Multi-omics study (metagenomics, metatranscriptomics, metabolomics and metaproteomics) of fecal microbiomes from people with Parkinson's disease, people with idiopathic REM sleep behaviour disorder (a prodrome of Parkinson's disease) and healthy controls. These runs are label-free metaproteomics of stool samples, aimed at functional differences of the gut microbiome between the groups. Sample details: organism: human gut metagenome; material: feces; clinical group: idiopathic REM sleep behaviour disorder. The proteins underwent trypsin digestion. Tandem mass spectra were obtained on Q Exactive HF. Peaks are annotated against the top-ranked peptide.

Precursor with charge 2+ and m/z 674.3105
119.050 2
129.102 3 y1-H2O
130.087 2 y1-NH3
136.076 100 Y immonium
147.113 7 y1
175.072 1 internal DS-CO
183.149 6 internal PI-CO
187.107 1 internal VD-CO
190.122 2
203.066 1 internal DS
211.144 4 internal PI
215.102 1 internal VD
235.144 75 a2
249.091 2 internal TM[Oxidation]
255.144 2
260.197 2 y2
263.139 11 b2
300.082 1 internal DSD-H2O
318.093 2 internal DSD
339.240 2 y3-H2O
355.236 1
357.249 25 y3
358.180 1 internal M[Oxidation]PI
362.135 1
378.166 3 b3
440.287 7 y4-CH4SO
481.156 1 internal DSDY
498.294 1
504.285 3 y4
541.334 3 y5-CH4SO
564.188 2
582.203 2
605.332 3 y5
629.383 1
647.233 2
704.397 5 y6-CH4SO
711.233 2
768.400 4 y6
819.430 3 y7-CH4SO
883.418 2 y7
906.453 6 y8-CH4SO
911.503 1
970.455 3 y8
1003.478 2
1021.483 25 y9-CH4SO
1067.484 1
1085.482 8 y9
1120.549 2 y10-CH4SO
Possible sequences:
#1 YVDSDYTM[Oxidation]PIK - 99%
PTMs: oxidation on M8
Elemental formula: C60H90N12O21S
Explained intensity: 93%
Backbone bonds with an ion: 9 of 10
Measured neutral mass: 1346.606 Da
Order not shown by the fragments: Y1-V2